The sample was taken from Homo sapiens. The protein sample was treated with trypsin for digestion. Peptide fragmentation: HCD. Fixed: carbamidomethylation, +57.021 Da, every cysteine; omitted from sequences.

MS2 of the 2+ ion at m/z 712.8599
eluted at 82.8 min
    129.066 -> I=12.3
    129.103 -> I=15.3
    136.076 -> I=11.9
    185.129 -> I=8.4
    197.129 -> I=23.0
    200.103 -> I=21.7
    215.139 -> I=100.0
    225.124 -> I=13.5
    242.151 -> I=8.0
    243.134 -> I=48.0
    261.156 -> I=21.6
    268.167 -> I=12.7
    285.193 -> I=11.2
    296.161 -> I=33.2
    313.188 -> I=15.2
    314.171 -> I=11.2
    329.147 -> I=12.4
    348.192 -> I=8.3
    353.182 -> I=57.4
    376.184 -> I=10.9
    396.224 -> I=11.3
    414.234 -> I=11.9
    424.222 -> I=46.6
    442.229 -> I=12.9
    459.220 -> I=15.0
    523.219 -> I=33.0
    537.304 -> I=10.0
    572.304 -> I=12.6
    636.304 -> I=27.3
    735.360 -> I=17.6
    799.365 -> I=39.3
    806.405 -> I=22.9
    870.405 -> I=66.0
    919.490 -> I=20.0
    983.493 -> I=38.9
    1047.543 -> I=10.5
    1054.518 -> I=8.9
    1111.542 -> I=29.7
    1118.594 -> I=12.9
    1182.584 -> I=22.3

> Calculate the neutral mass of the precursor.
1423.705 Da, the result of (m/z minus 1.00728) times 2.

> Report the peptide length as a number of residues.
The peptide has 13 residues.

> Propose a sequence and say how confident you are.
ELAGALAYIM[Oxidation]DNK
Est. probability: 99%
Not ruled out: none found

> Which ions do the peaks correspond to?
y2 at 261.16, y3 at 376.18, y4 at 523.22, y5 at 636.30, y6 at 799.37, y7 at 870.41, y8 at 983.49, y9 at 1054.52, y10 at 1111.54, y11 at 1182.58, b2 at 243.13, b3 at 314.17, b5 at 442.23, y1-H2O at 129.10, y4-CH4SO at 459.22, y5-CH4SO at 572.30, y7-CH4SO at 806.41, y8-CH4SO at 919.49, y10-CH4SO at 1047.54, b2-H2O at 225.12, b3-H2O at 296.16, b4-H2O at 353.18, b5-H2O at 424.22, b6-H2O at 537.30, a2 at 215.14, a5 at 414.23, internal AG at 129.07, internal LA at 185.13, internal AGA at 200.10, internal LAG at 242.15, internal LAGA at 313.19, internal LAY at 348.19, Y immonium at 136.08

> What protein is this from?
Helicase-like transcription factor (HLTF, Q14527), residues 114 to 126.

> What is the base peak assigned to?
You are looking at a2 at m/z 215.139, which corresponds to the first 2 residues (EL), charge 1+, minus CO.

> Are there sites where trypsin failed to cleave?
None were missed.